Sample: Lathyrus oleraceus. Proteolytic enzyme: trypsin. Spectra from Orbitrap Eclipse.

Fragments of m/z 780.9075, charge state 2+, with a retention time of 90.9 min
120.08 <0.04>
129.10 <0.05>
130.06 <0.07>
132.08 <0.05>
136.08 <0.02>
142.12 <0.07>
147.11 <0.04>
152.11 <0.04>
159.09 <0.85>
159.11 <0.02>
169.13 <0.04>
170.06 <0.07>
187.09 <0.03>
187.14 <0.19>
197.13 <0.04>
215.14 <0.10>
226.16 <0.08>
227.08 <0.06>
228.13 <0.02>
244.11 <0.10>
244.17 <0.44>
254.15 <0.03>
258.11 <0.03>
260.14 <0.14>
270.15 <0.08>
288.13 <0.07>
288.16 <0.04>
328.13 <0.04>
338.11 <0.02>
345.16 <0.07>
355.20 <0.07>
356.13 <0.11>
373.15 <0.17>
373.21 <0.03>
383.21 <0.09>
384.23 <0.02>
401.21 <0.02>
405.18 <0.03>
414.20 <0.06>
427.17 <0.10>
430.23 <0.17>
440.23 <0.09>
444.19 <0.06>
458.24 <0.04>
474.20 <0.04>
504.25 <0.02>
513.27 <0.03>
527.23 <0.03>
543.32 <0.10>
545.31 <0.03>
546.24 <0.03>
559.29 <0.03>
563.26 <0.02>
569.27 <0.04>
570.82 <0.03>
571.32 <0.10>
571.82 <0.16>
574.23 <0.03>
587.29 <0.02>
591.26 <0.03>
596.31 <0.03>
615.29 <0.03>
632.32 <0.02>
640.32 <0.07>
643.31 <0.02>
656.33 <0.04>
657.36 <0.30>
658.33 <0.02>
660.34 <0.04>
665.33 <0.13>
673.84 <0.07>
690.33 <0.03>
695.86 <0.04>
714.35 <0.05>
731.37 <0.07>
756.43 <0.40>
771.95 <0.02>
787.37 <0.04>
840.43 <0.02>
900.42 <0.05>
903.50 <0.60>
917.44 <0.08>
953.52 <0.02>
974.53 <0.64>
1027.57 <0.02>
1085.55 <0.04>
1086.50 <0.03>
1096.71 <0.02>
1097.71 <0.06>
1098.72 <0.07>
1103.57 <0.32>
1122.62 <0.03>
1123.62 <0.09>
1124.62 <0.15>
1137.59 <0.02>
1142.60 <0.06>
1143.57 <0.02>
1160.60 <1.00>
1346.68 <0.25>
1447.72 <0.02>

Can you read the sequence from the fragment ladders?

Taking the precursor at m/z 780.9075 with its charge of 2+, we get a neutral mass of 1559.800 Da.

y series, read from the C-terminus, beginning at water plus a proton (19.018):
y1 147.11: +128.09 = K
y2 244.17: +97.06 = P
y3 373.21: +129.04 = E
y4 430.23: +57.02 = G
y5 543.32: +113.09 = L/I
y6 657.36: +114.04 = N
y7 756.43: +99.07 = V
y8 903.50: +147.07 = F
y9 974.53: +71.03 = A
y10 1103.57: +129.04 = E
y11 1160.60: +57.03 = G
y12 1346.68: +186.08 = W
y13 1447.72: +101.04 = T
Whole peptide (MH+) minus the last y ion: 113.09 = L/I

b series from the N-terminal end, starting value H+ (1.007):
b2 215.14: +214.13 = a gap, perhaps L/I + T
b4 458.24: +243.10 = a gap, perhaps D + Q, or E + N, or G + W
b5 587.29: +129.05 = E

Sequence matched: LTWGEAFVNLGEPK (theoretical mass 1559.798 Da). The ladders do not distinguish L from I.

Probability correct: 99%
Fragment assignments:
  120.08 immonium F
  129.10 y1-H2O
  147.11 y1
  159.09 immonium W
  187.14 a2
  197.13 b2-H2O
  215.14 b2
  226.16 y2-H2O
  228.13 internal-NL
  244.11 internal-WG
  244.17 y2
  258.11 internal-GEA
  260.14 internal-TW-CO
  288.13 internal-TW
  345.16 internal-TWG
  355.20 y3-H2O
  373.15 internal-WGE
  373.21 y3
  383.21 b3-H2O
  405.18 internal-GEAF
  430.23 y4
  440.23 b4-H2O
  444.19 internal-WGEA
  458.24 b4
  474.20 internal-TWGE
  543.32 y5
  559.29 a5
  569.27 b5-H2O
  587.29 b5
  657.36 y6
  665.33 y12-NH3++
  673.84 y12++
  756.43 y7
  903.50 y8
  974.53 y9
  1103.57 y10
  1143.57 y11-NH3
  1160.60 y11
  1346.68 y12
  1447.72 y13